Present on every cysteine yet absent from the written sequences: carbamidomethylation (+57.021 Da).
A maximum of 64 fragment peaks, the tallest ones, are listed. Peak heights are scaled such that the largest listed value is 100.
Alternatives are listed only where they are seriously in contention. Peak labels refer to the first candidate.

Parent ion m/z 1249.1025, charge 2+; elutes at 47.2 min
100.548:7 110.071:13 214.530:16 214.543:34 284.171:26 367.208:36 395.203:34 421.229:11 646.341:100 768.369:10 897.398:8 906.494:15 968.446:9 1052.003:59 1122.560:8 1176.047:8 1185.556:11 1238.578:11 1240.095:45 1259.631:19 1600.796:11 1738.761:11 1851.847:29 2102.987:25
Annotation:
  284.171 y2+
  421.229 y3+
  646.341 y5+
  906.494 y7+
  1122.560 y9+
  1259.631 y10+
  1600.796 y14+
  2102.987 y18+
  1052.003 y18++
  395.203 b4+
  768.369 b7+
  968.446 b9+
  1238.578 b12+
  1738.761 b16+
  1851.847 b17+
  1176.047 b21++
  367.208 a4+
  1240.095 precursor-H2O++
  110.071 immonium H
Possible peptides:
1. LSGHPEFEAGNVHTDFIPQHHK: 0.99
Calculated mass: 2496.1935 Da | Precursor mass error: -1.2 ppm | From protein: Methylcrotonoyl-CoA carboxylase subunit alpha, mitochondrial (Mccc1, Q99MR8) | Protein's organism: Mus musculus | Neutral mass: 2496.190 Da

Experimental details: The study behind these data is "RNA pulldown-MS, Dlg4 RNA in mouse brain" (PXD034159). Sample origin: Mus musculus. Recorded for this sample: material: brain lysate; extract: RNA pulldown eluate (biotin elution). The proteins had been digested by trypsin. Data acquired on Q Exactive HF.